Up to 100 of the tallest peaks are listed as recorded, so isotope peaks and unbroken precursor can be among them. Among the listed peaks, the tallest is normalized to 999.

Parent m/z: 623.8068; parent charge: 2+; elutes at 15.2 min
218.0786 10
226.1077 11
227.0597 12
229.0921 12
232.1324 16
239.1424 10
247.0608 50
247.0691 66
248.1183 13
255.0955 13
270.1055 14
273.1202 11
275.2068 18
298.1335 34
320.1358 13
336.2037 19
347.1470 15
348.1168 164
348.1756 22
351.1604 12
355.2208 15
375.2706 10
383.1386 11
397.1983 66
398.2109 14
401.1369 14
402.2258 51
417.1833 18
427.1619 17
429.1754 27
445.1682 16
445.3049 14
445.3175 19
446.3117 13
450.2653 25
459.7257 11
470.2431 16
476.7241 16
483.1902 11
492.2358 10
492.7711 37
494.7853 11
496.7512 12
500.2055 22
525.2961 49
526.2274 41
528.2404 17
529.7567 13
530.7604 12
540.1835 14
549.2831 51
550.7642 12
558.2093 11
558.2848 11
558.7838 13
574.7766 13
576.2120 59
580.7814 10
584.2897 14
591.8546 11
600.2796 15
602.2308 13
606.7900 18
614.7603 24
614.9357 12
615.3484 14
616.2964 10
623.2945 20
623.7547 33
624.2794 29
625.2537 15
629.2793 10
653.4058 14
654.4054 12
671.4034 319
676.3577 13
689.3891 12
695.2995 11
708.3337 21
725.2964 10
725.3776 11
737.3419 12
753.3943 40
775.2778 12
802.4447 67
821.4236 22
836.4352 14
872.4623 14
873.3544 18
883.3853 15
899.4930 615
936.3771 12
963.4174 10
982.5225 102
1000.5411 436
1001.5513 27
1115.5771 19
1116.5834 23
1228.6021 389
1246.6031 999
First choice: MDTPMPEAVKK (0.99)
Modifications: none; Precursor mass error: -8.6 ppm; Share of listed intensity explained: 67%; Cleavages seen: 9 of 10; Precursor neutral mass: 1245.599 Da
Ion assignments:
y_2 +KK	275.2068
y_4 +AV	445.3175
y_6 +PE	671.4034
y_6(2+)	336.2037
y_7 +M	802.4447
y_8 +P	899.4930
y_9 +T	1000.5411
y_10 +D	1115.5771
y_10(2+)	558.2848
b_2 +MD	247.0691
b_3 +T	348.1168
b_4 +P	445.1682
b_5 +M	576.2120
b_8 +PEA	873.3544
b_10(2+) +VK	550.7642
y_6-18	653.4058
y_9-18	982.5225
y_10-18(2+)	549.2831
b_4-18	427.1619
b_5-18	558.2093
precursor	1246.6031
internal MPEA	429.1754
internal PEAVK	525.2961
internal PMPEA	526.2274
y_10(2+) iso1	558.7838
y_6-18 iso1	654.4054
y_9 iso1	1001.5513
y_10 iso1	1116.5834

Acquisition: The peptides come from proteins digested with trypsin.